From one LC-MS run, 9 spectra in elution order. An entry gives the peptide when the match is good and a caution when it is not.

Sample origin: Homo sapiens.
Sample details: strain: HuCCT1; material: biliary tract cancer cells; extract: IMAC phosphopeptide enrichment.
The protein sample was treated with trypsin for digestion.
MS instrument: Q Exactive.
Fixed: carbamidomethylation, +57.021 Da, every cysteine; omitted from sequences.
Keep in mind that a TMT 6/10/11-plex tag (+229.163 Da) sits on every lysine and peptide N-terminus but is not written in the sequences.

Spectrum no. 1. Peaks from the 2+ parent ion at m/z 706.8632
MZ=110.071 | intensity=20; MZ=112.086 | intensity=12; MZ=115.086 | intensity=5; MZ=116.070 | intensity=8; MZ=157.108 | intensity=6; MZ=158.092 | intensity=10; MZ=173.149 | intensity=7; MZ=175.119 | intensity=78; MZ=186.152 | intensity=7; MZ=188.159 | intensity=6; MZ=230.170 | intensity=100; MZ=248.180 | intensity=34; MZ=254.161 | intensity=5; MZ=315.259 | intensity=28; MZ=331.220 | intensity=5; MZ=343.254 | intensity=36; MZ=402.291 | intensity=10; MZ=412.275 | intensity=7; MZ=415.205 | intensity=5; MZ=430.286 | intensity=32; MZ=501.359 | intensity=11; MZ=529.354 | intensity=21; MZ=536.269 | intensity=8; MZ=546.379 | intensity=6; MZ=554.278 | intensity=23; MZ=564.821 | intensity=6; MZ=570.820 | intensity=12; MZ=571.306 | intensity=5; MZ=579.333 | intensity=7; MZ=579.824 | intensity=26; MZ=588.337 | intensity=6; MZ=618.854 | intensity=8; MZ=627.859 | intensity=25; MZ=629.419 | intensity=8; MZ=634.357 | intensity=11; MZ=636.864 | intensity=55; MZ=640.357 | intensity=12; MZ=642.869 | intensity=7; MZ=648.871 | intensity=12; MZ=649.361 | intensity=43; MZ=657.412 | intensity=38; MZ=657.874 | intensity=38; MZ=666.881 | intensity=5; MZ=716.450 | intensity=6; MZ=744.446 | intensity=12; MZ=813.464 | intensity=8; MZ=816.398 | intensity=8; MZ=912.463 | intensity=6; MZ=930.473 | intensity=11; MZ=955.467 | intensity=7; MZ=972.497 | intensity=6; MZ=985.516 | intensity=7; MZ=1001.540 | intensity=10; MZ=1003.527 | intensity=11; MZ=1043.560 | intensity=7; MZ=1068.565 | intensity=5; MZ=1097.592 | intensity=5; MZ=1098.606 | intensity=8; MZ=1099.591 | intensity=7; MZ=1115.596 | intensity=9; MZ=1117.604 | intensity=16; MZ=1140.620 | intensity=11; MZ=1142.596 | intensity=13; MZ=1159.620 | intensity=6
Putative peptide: LSVQSS[Phospho]GNRR
Probability correct: 95%
Modified residues: phosphorylation on S6 | Mass error: -1.2 ppm | From protein: Exocyst complex component 1 (EXOC1, Q9NV70) | Organism: Homo sapiens | Residues whose order the peaks leave open: S6-N8
Fragment matches:
175.119 y(1)
331.220 y(2)
343.254 b(1)
430.286 b(2)
529.354 b(3)
657.412 b(4)
744.446 b(5)
157.108 y(1)-18
158.092 y(1)-17
571.306 y(5)-98
972.497 y(9)-98
412.275 b(2)-18
813.464 b(6)-98
570.820 b(9)-98(2+)
315.259 a(1)
402.291 a(2)
501.359 a(3)
629.419 a(4)
716.450 a(5)
657.874 precursor-98(2+)
112.086 immonium R-17
230.170 tag ion

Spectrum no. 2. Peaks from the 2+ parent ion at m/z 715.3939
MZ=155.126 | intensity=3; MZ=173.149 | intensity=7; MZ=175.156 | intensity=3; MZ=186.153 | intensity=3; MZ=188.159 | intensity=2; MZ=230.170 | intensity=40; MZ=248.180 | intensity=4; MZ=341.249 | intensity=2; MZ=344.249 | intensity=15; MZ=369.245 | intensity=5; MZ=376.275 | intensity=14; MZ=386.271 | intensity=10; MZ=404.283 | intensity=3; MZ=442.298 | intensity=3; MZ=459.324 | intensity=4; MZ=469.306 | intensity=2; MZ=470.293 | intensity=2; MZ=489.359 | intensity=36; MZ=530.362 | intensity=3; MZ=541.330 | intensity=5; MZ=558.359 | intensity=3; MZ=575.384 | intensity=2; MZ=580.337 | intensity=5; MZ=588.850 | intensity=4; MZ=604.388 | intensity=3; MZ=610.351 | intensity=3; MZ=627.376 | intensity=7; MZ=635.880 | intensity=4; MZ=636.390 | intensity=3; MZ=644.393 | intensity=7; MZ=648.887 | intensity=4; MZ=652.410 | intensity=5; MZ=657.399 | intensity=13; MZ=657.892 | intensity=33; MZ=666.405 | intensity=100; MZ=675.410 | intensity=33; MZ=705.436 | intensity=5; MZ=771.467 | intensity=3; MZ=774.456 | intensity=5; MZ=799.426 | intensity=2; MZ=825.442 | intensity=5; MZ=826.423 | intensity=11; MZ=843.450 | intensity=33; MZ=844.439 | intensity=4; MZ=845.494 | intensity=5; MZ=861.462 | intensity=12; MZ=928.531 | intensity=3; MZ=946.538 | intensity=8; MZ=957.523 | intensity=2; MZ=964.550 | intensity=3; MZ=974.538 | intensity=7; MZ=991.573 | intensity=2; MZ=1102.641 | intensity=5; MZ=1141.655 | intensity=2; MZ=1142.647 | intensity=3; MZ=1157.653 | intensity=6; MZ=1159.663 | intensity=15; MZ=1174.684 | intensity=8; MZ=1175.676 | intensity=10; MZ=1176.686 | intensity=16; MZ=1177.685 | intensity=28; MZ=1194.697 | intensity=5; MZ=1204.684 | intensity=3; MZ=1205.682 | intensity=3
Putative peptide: RTAS[Phospho]TDLK
Probability correct: 98%
Modified residues: phosphorylation on S4 | Mass error: -0.8 ppm | From protein: Rab11 family-interacting protein 1 (RAB11FIP1, Q6WKZ4) | Organism: Homo sapiens | Residues whose order the peaks leave open: T2-A3
Fragment matches:
376.275 y(1)
489.359 y(2)
604.388 y(3)
705.436 y(4)
386.271 b(1)
558.359 b(3)
774.456 y(5)-98
845.494 y(6)-98
946.538 y(7)-98
469.306 b(2)-18
470.293 b(2)-17
541.330 b(3)-17
627.376 b(4)-98
843.450 b(6)-98
459.324 a(2)
530.362 a(3)
666.405 precursor-98(2+)
230.170 tag ion

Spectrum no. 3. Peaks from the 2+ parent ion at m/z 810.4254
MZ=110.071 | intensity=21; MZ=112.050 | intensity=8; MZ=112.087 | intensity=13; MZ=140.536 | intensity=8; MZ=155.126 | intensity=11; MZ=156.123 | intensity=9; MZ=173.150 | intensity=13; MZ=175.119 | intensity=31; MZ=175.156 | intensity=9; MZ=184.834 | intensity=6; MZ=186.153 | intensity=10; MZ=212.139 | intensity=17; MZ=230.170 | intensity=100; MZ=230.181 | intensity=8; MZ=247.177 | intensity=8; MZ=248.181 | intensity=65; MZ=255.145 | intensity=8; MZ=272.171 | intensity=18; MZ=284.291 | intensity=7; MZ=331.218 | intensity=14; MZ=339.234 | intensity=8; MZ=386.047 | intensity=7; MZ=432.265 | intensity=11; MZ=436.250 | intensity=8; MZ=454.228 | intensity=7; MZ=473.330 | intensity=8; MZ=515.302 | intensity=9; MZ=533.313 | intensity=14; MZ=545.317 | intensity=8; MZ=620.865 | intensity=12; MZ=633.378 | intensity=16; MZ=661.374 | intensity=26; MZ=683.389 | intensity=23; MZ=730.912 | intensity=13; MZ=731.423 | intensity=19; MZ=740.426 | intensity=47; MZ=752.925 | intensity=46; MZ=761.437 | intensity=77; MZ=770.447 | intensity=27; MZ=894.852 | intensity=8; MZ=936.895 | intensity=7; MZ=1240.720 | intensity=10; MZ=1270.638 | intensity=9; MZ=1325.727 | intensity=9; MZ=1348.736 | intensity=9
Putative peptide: TTTQPPRGS[Phospho]IPR
Probability correct: 99%
Modified residues: phosphorylation on S9 | Mass error: -2.0 ppm | From protein: Protein FAM241B (FAM241B, Q96D05) | Organism: Homo sapiens | Residues whose order the peaks leave open: P5-I10
Fragment matches:
175.119 y(1)
272.171 y(2)
331.218 b(1)
432.265 b(2)
533.313 b(3)
661.374 b(4)
255.145 y(2)-17
515.302 b(3)-18
633.378 a(4)
761.437 precursor-98(2+)
112.087 immonium R-17
230.170 tag ion

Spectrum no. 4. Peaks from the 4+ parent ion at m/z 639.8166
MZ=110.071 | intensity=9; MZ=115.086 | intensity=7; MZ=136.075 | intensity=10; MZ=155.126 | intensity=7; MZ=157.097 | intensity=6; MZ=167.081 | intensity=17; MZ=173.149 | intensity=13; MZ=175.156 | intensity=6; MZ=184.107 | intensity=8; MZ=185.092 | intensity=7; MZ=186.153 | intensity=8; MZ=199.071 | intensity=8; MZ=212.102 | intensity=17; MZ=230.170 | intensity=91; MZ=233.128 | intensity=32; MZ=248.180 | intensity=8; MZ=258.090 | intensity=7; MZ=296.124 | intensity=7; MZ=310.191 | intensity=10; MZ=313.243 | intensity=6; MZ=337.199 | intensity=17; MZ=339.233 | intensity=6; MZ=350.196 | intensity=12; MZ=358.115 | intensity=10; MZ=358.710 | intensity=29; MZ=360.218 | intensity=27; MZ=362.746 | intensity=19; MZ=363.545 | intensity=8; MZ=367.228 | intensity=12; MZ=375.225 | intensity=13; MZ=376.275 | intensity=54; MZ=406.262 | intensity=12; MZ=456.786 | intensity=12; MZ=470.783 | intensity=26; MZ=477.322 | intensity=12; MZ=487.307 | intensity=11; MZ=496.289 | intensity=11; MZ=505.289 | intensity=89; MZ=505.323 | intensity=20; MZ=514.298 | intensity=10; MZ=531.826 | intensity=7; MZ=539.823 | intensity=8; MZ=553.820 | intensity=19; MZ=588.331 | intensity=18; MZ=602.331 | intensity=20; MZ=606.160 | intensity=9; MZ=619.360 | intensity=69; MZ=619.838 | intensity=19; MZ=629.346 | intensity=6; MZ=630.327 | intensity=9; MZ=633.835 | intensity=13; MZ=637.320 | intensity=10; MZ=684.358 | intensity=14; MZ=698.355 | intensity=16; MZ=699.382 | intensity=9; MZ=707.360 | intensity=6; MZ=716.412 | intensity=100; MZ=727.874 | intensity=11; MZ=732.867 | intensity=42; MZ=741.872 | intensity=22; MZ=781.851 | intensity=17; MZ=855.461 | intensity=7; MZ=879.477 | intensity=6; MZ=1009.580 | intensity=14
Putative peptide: HKSES[Phospho]PCESPYPNEK
Probability correct: 98%
Modified residues: phosphorylation on S5 | Mass error: +1.4 ppm | From protein: THO complex subunit 2 (THOC2, Q8NI27) | Organism: Homo sapiens | Residues whose order the peaks leave open: S5-P10, N13-E14
Fragment matches:
376.275 y(1)
619.360 y(3)
716.412 y(4)
358.710 y(4)(2+)
879.477 y(5)
367.228 b(1)
362.746 b(2)(2+)
406.262 b(3)(2+)
470.783 b(4)(2+)
487.307 y(2)-18
602.331 y(3)-17
699.382 y(4)-17
350.196 y(4)-17(2+)
1009.580 b(5)-98
505.289 b(5)-98(2+)
553.820 b(6)-98(2+)
633.835 b(7)-98(2+)
698.355 b(8)-98(2+)
741.872 b(9)-98(2+)
781.851 b(9)-18(2+)
339.233 a(1)
157.097 internal SP-28
167.081 internal SP-18
184.107 internal PN-28
185.092 internal SP
212.102 internal PN
258.090 internal PC
110.071 immonium H
136.075 immonium Y
230.170 tag ion

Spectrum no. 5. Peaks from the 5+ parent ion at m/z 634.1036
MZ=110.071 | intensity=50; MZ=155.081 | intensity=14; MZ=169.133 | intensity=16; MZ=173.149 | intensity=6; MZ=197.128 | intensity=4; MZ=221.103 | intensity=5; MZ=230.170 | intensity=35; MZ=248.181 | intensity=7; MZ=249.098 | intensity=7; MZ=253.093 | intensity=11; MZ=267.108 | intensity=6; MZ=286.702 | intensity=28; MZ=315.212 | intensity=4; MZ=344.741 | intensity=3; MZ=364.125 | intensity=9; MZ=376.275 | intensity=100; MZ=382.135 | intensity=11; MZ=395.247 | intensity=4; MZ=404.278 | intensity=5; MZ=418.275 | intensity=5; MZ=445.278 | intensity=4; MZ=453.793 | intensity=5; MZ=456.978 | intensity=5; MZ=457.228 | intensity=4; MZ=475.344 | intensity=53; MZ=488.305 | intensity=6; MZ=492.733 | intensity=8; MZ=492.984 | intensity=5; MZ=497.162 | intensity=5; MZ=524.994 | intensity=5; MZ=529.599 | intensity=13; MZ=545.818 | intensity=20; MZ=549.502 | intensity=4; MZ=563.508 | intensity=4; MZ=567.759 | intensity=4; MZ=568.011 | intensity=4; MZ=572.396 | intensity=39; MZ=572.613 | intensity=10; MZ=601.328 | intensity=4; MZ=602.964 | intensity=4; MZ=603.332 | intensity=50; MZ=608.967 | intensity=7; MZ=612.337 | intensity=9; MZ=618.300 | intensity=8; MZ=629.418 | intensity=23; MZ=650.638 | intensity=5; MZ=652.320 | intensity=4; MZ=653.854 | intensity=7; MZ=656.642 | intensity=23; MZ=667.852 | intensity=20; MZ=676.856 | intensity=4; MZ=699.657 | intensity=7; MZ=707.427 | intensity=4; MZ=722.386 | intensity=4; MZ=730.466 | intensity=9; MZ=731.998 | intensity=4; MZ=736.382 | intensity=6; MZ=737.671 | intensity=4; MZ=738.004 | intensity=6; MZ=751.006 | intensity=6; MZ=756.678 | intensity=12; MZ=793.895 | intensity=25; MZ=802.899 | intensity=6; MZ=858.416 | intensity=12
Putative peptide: TKFAS[Phospho]DDEHDEHDENGATGPVK
Probability correct: 98%
Modified residues: phosphorylation on S5 | Mass error: -1.4 ppm | From protein: Lupus La protein (SSB, P05455) | Organism: Homo sapiens | Residues whose order the peaks leave open: T1-K2, S5-D7, E8-A17
Fragment matches:
376.275 y(1)
475.344 y(2)
572.396 y(3)
286.702 y(3)(2+)
629.418 y(4)
315.212 y(4)(2+)
730.466 y(5)
344.741 b(2)(2+)
418.275 b(3)(2+)
453.793 b(4)(2+)
652.320 b(7)(2+)
445.278 b(4)-17(2+)
488.305 b(5)-98(2+)
545.818 b(6)-98(2+)
603.332 b(7)-98(2+)
667.852 b(8)-98(2+)
736.382 b(9)-98(2+)
793.895 b(10)-98(2+)
858.416 b(11)-98(2+)
155.081 internal GP
169.133 internal PV-28
197.128 internal PV
249.098 internal EH-18
253.093 internal HD
267.108 internal EH
364.125 internal DEH-18
382.135 internal DEH
497.162 internal DDEH
110.071 immonium H
230.170 tag ion

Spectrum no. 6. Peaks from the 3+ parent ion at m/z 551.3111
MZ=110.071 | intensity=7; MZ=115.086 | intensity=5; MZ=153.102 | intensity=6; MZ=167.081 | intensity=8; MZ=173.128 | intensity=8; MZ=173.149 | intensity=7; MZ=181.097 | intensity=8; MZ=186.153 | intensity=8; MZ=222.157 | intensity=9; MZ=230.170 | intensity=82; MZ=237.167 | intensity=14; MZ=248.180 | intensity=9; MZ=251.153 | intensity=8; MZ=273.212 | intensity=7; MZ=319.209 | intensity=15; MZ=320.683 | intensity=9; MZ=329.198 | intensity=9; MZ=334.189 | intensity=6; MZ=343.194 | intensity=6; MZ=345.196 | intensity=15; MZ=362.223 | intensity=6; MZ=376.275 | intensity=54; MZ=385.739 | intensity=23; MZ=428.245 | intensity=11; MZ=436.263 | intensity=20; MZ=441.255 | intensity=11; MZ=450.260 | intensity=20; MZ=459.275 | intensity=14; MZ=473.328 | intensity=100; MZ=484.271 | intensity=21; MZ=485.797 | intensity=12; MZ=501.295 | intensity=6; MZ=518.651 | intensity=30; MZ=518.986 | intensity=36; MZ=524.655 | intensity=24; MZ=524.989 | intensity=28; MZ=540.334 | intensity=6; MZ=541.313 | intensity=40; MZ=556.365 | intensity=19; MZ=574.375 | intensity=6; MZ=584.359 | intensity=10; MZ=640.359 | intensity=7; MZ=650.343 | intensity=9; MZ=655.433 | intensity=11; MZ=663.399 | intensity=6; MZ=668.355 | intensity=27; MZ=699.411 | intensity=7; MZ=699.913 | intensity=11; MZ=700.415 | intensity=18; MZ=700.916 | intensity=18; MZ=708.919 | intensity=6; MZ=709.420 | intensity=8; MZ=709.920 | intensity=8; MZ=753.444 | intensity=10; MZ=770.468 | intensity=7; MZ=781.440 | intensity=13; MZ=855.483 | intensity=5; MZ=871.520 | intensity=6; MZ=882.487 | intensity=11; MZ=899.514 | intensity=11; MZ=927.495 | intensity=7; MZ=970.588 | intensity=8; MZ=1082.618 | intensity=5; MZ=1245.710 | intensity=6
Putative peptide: DRPSLTVT[Phospho]PK
Probability correct: 98%
Modified residues: phosphorylation on T8 | Mass error: +0.2 ppm | From protein: Serine/threonine-protein kinase haspin (HASPIN, Q8TF76) | Organism: Homo sapiens | Residues whose order the peaks leave open: P3-S4, L5-T6, V7-T8
Fragment matches:
376.275 y(1)
473.328 y(2)
237.167 y(2)(2+)
484.271 y(6)(2+)
345.196 b(1)
501.295 b(2)
251.153 b(2)(2+)
343.194 b(4)(2+)
899.514 b(6)
450.260 b(6)(2+)
556.365 y(3)-98
655.433 y(4)-98
668.355 b(4)-17
334.189 b(4)-18(2+)
781.440 b(5)-17
882.487 b(6)-17
441.255 b(6)-18(2+)
541.313 b(8)-98(2+)
871.520 a(6)
518.651 precursor-98(3+)
230.170 tag ion
518.986 precursor-98(3+) 13C

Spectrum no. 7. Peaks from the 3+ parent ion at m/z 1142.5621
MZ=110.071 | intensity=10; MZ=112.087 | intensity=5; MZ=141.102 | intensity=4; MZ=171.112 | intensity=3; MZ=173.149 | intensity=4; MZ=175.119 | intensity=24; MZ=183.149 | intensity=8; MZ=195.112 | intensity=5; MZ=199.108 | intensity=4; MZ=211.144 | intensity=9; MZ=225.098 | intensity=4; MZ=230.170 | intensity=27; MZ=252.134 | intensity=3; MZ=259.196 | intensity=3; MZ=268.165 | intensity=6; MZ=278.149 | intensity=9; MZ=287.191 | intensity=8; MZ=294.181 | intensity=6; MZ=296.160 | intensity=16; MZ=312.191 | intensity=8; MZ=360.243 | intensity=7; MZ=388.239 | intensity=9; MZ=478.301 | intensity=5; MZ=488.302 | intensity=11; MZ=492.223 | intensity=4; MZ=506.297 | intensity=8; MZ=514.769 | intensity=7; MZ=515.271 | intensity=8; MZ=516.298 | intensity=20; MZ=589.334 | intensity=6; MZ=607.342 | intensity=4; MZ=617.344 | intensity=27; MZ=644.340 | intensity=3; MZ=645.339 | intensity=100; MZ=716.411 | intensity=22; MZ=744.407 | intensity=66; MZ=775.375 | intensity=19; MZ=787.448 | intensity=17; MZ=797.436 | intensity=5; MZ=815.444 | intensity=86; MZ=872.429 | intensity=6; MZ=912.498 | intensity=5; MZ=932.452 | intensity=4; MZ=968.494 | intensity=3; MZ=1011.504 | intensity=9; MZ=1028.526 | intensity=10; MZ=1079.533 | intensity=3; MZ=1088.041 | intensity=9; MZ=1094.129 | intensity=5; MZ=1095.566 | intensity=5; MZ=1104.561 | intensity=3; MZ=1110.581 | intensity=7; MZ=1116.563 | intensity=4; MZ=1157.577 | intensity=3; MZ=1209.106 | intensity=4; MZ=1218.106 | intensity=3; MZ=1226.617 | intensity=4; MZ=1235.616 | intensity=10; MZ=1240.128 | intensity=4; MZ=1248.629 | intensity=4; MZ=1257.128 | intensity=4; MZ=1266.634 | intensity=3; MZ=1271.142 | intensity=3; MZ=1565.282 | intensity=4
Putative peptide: GTQEVAPPTPLTPTSHTANTS[Phospho]PRPVSGMER
Probability correct: 60%
Close rivals: GTQEVAPPTPLT[Phospho]PTSHTANTSPRPVSGMER (prob. 10%); GTQEVAPPTPLTPTS[Phospho]HTANTSPRPVSGMER (prob. 5%); another sequence or form (prob. 25%)
The fragments leave the site open.
Fragment matches (top candidate):
175.119 y(1)
492.223 y(4)
775.375 y(7)
1028.526 y(9)
514.769 y(9)(2+)
287.191 b(1)
388.239 b(2)
516.298 b(3)
645.339 b(4)
744.407 b(5)
815.444 b(6)
912.498 b(7)
1011.504 y(9)-17
1257.128 y(24)-98(2+)
797.436 b(6)-18
259.196 a(1)
360.243 a(2)
488.302 a(3)
617.344 a(4)
716.411 a(5)
787.448 a(6)
171.112 internal VA
183.149 internal PL-28
195.112 internal PP
199.108 internal PT
211.144 internal PL
225.098 internal SH
268.165 internal VAP
278.149 internal PPT-18
294.181 internal TPL-18
296.160 internal PPT
312.191 internal TPL
506.297 internal PPTPL
607.342 internal PPTPLT
110.071 immonium H
112.087 immonium R-17
230.170 tag ion
515.271 y(9)(2+) 13C

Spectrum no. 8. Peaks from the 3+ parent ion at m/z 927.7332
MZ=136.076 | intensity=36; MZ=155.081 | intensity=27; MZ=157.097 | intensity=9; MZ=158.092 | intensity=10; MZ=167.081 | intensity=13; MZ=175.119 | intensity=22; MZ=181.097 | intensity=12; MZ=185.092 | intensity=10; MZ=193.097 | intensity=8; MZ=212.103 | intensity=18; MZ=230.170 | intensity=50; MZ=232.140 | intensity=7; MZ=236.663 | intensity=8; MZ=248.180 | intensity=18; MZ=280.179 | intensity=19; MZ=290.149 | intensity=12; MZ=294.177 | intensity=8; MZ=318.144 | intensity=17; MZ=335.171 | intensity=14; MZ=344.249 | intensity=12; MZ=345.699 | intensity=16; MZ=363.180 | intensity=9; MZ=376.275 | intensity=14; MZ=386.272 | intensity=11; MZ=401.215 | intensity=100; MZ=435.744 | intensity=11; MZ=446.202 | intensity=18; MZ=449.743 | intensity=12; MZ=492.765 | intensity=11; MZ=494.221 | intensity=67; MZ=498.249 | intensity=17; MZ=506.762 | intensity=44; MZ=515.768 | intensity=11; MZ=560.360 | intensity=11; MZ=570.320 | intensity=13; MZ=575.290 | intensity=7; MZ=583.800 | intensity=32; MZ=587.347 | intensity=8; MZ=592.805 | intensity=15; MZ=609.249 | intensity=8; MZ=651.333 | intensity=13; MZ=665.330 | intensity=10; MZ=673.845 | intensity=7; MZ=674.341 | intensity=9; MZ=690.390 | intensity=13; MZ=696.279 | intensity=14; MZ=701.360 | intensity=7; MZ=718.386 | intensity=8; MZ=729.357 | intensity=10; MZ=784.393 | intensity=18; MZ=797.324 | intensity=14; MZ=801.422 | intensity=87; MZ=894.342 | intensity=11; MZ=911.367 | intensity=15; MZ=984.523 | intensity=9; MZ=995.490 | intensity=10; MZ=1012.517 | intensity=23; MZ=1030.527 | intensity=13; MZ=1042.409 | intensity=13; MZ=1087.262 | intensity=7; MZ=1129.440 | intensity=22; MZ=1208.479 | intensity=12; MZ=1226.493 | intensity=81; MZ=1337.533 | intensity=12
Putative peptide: RNSMT[Phospho]PNPGYQPSMNTSDMMGR
Probability correct: 99%
Modified residues: phosphorylation on T5 | Mass error: +1.3 ppm | From protein: AT-rich interactive domain-containing protein 1A (ARID1A, O14497) | Organism: Homo sapiens | Residues whose order the peaks leave open: N2-S3, T5-Q11
Fragment matches:
175.119 y(1)
232.140 y(2)
363.180 y(3)
494.221 y(4)
609.249 y(5)
696.279 y(6)
797.324 y(7)
911.367 y(8)
1042.409 y(9)
1129.440 y(10)
1226.493 y(11)
386.272 b(1)
587.347 b(3)
294.177 b(3)(2+)
718.386 b(4)
158.092 y(1)-17
894.342 y(8)-17
1208.479 y(11)-18
1337.533 y(12)-17
570.320 b(3)-17
701.360 b(4)-17
801.422 b(5)-98
401.215 b(5)-98(2+)
449.743 b(6)-98(2+)
1012.517 b(7)-98
506.762 b(7)-98(2+)
583.800 b(9)-98(2+)
665.330 b(10)-98(2+)
729.357 b(11)-98(2+)
690.390 a(4)
155.081 internal PG
157.097 internal PS-28
167.081 internal PS-18
185.092 internal PS
212.103 internal PN
318.144 internal PGY
446.202 internal PGYQ
136.076 immonium Y
230.170 tag ion

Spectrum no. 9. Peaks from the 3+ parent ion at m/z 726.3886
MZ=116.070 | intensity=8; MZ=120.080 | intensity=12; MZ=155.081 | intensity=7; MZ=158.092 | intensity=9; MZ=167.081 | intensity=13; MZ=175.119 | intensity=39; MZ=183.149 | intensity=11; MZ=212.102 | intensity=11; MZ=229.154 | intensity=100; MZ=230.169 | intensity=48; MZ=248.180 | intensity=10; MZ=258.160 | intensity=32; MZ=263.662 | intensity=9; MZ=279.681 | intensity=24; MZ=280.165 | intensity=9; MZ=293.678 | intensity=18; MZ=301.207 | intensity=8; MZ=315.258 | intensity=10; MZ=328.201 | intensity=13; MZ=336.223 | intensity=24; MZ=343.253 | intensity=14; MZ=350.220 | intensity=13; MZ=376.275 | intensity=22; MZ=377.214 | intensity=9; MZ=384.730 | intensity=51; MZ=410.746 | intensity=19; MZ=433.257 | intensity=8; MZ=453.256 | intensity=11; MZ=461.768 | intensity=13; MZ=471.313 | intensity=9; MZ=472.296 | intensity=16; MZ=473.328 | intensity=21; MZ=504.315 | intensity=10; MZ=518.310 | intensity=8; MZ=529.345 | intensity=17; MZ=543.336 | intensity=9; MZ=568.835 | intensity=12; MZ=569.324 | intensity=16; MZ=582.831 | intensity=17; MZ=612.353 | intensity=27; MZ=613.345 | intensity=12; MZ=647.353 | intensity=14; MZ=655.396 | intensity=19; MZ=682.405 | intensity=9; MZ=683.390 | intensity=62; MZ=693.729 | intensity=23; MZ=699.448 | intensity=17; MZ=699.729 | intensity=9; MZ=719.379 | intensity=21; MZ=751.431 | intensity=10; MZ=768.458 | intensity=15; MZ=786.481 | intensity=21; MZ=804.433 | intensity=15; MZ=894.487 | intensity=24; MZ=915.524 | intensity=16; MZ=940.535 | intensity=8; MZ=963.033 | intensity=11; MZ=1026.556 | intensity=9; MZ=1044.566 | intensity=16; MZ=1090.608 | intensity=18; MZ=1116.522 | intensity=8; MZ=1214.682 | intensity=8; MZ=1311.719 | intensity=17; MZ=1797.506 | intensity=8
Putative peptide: ERALS[Phospho]PGLEESGLGLLAR
Probability correct: 99%
Modified residues: phosphorylation on S5 | Mass error: -0.7 ppm | From protein: Trinucleotide repeat-containing gene 18 protein (TNRC18, O15417) | Organism: Homo sapiens | Residues whose order the peaks leave open: E1-R2, G7-L8, S11-L13, G14-A17
Fragment matches:
175.119 y(1)
529.345 y(5)
786.481 y(8)
915.524 y(9)
1044.566 y(10)
1214.682 y(12)
1311.719 y(13)
258.160 b(2)(2+)
293.678 b(3)(2+)
350.220 b(4)(2+)
158.092 y(1)-17
1026.556 y(10)-18
569.324 b(3)-17
682.405 b(4)-17
768.458 b(5)-98
384.730 b(5)-98(2+)
433.257 b(6)-98(2+)
461.768 b(7)-98(2+)
518.310 b(8)-98(2+)
582.831 b(9)-98(2+)
647.353 b(10)-98(2+)
719.379 b(12)-98(2+)
804.433 b(14)-98(2+)
693.729 precursor-98(3+)
230.169 tag ion